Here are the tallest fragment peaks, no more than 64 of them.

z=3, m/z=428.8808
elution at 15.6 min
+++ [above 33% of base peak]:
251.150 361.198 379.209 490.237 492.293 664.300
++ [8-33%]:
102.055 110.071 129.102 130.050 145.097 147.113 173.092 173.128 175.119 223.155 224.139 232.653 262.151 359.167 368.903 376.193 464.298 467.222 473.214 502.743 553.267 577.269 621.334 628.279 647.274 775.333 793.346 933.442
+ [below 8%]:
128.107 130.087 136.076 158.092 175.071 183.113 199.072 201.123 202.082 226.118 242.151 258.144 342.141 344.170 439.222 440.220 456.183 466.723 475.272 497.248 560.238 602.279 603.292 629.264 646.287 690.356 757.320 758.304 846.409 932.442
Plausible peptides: {"HLQIESSNNSR": "99%"}
Formula: C51H85N19O20
Monoisotopic mass: 1283.6218 Da
Matched intensity: 71%
Bond coverage: 9 of 10
Residues the ladder does not order: H1-L2
Labelled peaks: immonium E = 102.06; immonium H = 110.07; y1-17 = 158.09; internal-SS = 175.07; y1 = 175.12; internal-SN = 202.08; a2 = 223.16; internal-LQ = 242.15; b2 = 251.15; y2 = 262.15; y3-17 = 359.17; b3-18 = 361.20; y3 = 376.19; b3 = 379.21; a4 = 464.30; y4-17 = 473.21; y4 = 490.24; b4 = 492.29; y5-17 = 560.24; y5 = 577.27; b5 = 621.33; y6-18 = 646.29; y6-17 = 647.27; y6 = 664.30; b6-18 = 690.36; y7-18 = 775.33; y7 = 793.35

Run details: Recorded for this sample: run type: standard. Dissociation method: HCD. Source: synthetic peptides.